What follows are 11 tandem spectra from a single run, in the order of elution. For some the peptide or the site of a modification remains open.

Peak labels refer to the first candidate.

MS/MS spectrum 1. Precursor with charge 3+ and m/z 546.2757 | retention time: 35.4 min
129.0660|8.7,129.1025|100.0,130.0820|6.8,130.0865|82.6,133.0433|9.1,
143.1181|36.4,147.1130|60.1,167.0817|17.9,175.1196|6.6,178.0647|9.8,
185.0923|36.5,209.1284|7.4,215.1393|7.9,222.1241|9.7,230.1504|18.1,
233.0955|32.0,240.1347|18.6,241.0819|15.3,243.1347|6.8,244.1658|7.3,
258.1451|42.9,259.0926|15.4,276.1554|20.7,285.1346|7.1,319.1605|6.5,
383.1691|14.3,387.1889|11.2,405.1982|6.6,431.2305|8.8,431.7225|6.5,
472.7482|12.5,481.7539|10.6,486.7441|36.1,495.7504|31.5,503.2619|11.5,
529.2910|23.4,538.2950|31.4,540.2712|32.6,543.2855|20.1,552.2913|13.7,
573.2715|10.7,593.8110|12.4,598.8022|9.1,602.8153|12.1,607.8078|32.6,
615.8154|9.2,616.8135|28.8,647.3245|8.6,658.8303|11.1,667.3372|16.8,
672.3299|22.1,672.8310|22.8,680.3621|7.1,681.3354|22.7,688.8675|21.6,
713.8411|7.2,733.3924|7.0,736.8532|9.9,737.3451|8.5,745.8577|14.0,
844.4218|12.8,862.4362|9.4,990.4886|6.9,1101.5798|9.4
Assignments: 147.1130 y1 +K, 276.1554 y2 +E, 405.1982 y3 +E, 647.3245 y5 +LE, 688.8675 y11²⁺, 503.2619 y12³⁺ +M, 733.3924 b6, 862.4362 b7 +E, 431.7225 b7²⁺, 990.4886 b8 +Q, 495.7504 b8²⁺, 552.2913 b9²⁺ +L, 616.8135 b10²⁺ +E, 681.3354 b11²⁺ +E, 745.8577 b12²⁺ +E, 129.1025 y1-H2O, 130.0865 y1-NH3, 258.1451 y2-H2O, 387.1889 y3-H2O, 573.2715 b5-H2O, 844.4218 b7-H2O, 486.7441 b8-H2O²⁺, 543.2855 b9-H2O²⁺, 607.8078 b10-H2O²⁺, 672.3299 b11-H2O²⁺, 736.8532 b12-H2O²⁺, 737.3451 b12-NH3²⁺, 233.0955 a2, 540.2712 p-H2O³⁺, 215.1393 int(LE-CO), 230.1504 int(TK), 241.0819 int(EE-H2O), 243.1347 int(LE), 244.1658 int(TK(+14.02)), 259.0926 int(EE), 672.8310 b11-H2O²⁺ isotope
Top candidate: EMTKTK(+14.02)EQLEEEK [favoured, 65%]; or EMTKTKE(+14.02)QLEEEK [outside chance, 15%]; or EMTK(+14.02)TKEQLEEEK [outside chance, 5%]
Precursor neutral mass: 1635.805 Da

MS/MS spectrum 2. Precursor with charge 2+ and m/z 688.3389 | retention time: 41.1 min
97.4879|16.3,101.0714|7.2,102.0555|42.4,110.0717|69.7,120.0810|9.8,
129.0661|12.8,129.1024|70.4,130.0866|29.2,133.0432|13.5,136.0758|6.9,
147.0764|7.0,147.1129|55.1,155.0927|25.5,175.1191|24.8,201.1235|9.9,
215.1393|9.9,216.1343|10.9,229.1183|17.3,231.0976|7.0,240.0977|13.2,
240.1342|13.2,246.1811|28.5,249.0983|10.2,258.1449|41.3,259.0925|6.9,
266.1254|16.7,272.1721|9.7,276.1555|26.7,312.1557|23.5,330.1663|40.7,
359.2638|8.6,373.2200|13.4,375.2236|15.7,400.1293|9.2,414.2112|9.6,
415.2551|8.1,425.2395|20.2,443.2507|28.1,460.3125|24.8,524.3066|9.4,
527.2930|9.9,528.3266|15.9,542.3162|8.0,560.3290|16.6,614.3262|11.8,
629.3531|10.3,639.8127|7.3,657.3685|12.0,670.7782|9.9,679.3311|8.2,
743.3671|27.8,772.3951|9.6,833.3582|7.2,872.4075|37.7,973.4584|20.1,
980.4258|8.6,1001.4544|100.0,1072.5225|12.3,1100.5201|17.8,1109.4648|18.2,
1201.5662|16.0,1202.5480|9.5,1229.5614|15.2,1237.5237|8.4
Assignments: no assignments
Top candidate: no reliable match
Precursor neutral mass: 1374.663 Da

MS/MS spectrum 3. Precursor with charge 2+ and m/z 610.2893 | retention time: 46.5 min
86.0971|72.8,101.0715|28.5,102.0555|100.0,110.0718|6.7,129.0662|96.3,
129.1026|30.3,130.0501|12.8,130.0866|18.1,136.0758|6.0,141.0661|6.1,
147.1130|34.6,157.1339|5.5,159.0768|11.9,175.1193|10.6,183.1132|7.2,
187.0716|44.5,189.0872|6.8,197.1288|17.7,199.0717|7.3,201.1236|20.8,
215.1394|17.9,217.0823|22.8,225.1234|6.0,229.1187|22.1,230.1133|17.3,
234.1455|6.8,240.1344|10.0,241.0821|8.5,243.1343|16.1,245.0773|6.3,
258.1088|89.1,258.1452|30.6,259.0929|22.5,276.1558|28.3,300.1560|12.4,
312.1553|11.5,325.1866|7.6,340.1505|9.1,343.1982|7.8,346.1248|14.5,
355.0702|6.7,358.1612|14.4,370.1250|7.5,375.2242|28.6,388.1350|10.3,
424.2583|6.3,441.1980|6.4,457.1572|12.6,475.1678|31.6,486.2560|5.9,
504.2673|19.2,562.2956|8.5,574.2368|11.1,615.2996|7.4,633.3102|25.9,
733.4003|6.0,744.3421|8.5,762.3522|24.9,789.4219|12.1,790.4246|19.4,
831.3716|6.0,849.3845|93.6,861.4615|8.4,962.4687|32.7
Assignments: no assignments
Top candidate: no reliable match
Precursor neutral mass: 1218.564 Da

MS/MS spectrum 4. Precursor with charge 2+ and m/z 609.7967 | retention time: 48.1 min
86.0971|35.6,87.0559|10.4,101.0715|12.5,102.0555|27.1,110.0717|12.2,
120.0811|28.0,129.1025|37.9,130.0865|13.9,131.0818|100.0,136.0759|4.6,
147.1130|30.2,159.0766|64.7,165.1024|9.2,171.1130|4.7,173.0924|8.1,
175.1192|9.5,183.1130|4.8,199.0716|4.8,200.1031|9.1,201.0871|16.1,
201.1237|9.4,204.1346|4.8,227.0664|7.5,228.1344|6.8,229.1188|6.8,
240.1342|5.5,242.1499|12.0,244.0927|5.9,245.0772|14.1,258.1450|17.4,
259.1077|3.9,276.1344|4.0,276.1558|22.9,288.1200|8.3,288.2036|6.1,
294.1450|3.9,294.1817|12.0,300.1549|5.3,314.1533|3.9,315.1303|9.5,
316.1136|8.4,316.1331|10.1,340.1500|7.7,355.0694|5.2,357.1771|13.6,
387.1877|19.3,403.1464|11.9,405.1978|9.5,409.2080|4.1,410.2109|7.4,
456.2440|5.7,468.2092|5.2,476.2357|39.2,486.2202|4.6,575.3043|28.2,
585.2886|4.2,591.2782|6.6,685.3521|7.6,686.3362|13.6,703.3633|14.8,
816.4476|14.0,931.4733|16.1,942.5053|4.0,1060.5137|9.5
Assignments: no assignments
Top candidate: no reliable match
Precursor neutral mass: 1217.579 Da

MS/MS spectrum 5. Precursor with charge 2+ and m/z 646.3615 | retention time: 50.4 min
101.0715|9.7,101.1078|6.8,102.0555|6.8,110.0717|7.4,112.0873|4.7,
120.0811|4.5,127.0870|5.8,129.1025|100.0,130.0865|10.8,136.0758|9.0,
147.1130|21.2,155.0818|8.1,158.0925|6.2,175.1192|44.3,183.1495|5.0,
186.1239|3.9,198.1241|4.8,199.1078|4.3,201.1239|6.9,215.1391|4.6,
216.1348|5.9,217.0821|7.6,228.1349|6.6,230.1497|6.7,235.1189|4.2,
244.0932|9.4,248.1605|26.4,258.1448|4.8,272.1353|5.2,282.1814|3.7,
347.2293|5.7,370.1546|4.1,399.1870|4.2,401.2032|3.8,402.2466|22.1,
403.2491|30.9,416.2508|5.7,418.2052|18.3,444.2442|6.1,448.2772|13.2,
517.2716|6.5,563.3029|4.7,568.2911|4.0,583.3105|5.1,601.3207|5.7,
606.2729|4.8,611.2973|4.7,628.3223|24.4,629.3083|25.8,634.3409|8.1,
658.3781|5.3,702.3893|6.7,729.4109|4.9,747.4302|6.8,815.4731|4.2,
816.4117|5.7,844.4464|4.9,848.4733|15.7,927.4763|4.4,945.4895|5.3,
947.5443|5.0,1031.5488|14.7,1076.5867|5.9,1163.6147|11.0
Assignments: 147.1130 y1 +K, 248.1605 y2 +T, 347.2293 y3 +V, 448.2772 y4 +T, 563.3029 y5 +D, 634.3409 y6 +A, 747.4302 y7 +L, 848.4733 y8 +T, 1163.6147 y11 +AE(+14.02)T, 444.2442 b4, 658.3781 b6 +TL, 729.4109 b7 +A, 844.4464 b8 +D, 945.4895 b9 +T, 129.1025 y1-H2O, 130.0865 y1-NH3, 230.1497 y2-H2O, 927.4763 b9-H2O, 101.1078 a1, 416.2508 a4, 401.2032 int(TLAD)
Top candidate: KAE(+14.02)TTLADTVTK [probable, 85%]
Precursor neutral mass: 1290.708 Da

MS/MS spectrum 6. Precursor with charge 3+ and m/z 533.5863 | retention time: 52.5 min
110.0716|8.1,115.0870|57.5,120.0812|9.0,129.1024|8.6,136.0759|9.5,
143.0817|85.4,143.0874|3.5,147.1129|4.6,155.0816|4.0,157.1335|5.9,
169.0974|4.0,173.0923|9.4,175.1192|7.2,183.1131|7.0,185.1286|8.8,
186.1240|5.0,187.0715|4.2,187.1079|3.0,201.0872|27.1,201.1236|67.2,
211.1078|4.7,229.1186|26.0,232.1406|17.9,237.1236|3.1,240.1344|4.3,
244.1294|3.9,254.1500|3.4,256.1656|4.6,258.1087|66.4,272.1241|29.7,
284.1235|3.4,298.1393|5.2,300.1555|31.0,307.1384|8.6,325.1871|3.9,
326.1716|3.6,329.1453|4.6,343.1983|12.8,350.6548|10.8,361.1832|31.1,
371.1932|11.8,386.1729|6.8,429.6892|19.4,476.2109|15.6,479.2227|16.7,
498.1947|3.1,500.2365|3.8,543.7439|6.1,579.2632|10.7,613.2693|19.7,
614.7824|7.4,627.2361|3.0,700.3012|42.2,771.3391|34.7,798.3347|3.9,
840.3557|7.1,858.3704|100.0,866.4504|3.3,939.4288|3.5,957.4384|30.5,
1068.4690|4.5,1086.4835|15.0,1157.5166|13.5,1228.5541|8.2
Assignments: no assignments
Top candidate: no confident match
Precursor neutral mass: 1597.737 Da

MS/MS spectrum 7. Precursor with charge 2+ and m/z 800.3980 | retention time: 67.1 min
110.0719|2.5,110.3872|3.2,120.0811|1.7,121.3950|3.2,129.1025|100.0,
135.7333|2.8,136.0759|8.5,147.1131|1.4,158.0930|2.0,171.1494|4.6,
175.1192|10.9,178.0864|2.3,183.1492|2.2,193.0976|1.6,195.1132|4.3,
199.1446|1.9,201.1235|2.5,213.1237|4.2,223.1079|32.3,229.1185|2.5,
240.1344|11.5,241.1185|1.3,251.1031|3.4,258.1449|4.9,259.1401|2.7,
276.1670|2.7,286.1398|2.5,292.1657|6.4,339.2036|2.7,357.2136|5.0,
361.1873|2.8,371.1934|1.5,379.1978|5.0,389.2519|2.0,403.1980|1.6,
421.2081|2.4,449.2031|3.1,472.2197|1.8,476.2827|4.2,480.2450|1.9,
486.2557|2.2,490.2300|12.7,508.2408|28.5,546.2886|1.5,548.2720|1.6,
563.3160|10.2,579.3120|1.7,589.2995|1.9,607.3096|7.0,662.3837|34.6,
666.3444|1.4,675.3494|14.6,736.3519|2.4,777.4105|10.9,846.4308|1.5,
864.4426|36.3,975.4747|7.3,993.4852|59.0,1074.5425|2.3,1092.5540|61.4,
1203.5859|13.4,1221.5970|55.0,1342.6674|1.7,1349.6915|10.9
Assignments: no assignments
Top candidate: no confident match
Precursor neutral mass: 1598.781 Da

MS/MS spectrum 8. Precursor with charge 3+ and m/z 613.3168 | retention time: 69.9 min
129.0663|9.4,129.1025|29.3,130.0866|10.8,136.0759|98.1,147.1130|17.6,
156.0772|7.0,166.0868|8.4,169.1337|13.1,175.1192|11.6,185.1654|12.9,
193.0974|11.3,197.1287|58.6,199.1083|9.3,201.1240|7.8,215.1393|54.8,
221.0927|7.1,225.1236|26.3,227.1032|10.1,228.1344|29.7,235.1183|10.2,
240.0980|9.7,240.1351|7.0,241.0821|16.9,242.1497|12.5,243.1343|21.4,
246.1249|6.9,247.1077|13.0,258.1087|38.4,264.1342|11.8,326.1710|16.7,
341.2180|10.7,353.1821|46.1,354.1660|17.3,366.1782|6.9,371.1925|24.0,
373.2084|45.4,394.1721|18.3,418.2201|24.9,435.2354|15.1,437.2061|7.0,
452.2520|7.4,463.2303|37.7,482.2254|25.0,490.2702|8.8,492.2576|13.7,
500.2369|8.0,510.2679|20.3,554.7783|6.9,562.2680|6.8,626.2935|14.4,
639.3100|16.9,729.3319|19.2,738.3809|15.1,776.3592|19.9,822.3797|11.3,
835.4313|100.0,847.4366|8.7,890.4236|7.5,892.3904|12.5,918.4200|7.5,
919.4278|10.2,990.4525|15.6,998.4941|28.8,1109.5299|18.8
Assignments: no assignments
Top candidate: none found
Precursor neutral mass: 1836.929 Da

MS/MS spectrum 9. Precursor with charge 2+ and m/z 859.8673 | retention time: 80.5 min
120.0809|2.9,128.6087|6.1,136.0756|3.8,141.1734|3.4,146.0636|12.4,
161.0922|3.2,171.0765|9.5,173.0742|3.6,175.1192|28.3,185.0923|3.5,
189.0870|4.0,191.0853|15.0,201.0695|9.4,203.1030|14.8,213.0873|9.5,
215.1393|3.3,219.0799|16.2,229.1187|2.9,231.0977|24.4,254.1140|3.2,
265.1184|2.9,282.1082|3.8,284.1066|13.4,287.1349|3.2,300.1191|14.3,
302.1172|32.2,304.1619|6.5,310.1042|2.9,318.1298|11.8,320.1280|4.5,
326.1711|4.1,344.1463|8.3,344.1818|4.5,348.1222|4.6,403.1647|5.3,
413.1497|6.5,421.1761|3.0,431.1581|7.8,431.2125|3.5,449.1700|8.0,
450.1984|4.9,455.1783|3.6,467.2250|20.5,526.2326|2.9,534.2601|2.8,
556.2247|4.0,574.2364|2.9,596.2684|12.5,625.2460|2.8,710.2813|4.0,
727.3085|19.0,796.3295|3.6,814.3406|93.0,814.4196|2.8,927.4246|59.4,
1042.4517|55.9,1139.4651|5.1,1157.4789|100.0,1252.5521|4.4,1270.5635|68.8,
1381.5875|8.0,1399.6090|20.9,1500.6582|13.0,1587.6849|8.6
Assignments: 175.1192 y1 +R, 304.1619 y2 +E, 467.2250 y3 +Y, 596.2684 y4 +E, 727.3085 y5 +M, 814.3406 y6 +S, 927.4246 y7 +I, 1042.4517 y8 +D, 1157.4789 y9 +D, 1270.5635 y10 +L, 287.1349 y2-NH3, 450.1984 y3-NH3, 710.2813 y5-NH3, 796.3295 y6-H2O, 1139.4651 y9-H2O, 1252.5521 y10-H2O, 191.0853 int(SM-CO), 201.0695 int(SM-H2O), 219.0799 int(SM), 229.1187 int(DL), 344.1463 int(DLD), 348.1222 int(SME), 136.0756 imm Y
Top candidate: MQ(+0.98)ADLDDISMEYER via the M+2 peak [uncertain, 60%]; or MQADLDDISMEYER via the M+3 peak [outside chance, 25%]
Precursor neutral mass: 1717.720 Da (M+2 peak)

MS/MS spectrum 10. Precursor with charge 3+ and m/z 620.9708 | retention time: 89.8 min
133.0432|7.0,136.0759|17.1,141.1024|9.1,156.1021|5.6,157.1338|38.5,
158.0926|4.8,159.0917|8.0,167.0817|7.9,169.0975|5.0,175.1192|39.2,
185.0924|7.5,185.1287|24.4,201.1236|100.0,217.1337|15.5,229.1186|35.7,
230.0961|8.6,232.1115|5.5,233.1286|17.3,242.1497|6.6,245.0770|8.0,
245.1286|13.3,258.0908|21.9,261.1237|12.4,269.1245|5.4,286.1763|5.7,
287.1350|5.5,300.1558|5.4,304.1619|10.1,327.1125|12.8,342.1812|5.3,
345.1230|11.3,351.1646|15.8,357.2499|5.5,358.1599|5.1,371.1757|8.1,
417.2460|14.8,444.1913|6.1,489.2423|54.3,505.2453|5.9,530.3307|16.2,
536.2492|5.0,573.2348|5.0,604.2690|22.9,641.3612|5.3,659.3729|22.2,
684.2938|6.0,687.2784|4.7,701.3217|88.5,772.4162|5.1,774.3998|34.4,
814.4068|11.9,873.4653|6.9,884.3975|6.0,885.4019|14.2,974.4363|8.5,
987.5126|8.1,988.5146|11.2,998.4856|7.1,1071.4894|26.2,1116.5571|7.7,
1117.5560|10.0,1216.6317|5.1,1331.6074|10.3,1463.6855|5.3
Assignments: 175.1192 y1 +R, 304.1619 y2 +E, 417.2460 y3 +I, 530.3307 y4 +L, 659.3729 y5 +E, 774.3998 y6 +D, 873.4653 y7 +V, 987.5126 y8 +N, 1116.5571 y9 +E, 229.1186 b2 +DI, 300.1558 b3 +A, 158.0926 y1-NH3, 287.1350 y2-NH3, 641.3612 y5-H2O, 201.1236 a2, 327.1125 int(PSC(+57.02)-H2O), 345.1230 int(PSC(+57.02)), 358.1599 int(DEL), 444.1913 int(PSC(+57.02)V), 573.2348 int(PSC(+57.02)VE), 687.2784 int(PSC(+57.02)VEN), 133.0432 imm C(cam), 988.5146 y8 isotope, 1117.5560 y9 isotope
Top candidate: DIAPSC(+57.02)VENVDELIER via the M+2 peak [secure, 99%]
Precursor neutral mass: 1859.891 Da (M+2 peak)

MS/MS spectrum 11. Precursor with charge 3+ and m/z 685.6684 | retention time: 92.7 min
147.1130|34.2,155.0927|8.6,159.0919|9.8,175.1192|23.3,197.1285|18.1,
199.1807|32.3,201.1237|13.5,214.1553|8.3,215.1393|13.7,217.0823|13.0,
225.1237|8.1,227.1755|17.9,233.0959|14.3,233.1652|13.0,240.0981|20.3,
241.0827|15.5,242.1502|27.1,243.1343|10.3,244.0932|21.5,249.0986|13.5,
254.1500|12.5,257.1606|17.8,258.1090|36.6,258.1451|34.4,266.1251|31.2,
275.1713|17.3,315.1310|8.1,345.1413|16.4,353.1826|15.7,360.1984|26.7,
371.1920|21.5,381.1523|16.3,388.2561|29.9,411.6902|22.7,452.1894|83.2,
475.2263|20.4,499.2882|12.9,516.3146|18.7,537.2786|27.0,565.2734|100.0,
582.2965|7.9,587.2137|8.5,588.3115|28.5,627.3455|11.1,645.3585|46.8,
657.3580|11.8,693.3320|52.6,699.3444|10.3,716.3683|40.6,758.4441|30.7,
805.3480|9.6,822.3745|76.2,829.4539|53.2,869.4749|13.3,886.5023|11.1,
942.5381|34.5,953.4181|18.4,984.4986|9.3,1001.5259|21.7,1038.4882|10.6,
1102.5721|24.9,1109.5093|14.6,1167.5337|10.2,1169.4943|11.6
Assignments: no assignments
Top candidate: no peptide assigned
Precursor neutral mass: 2053.983 Da

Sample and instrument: Sample conditions: organism: Pleuromamma xiphias; material: whole body (single copepod); setting: open ocean, subtropical Atlantic, plankton tow. For digestion, trypsin was used. Instrument: Q Exactive (fragmentation by HCD).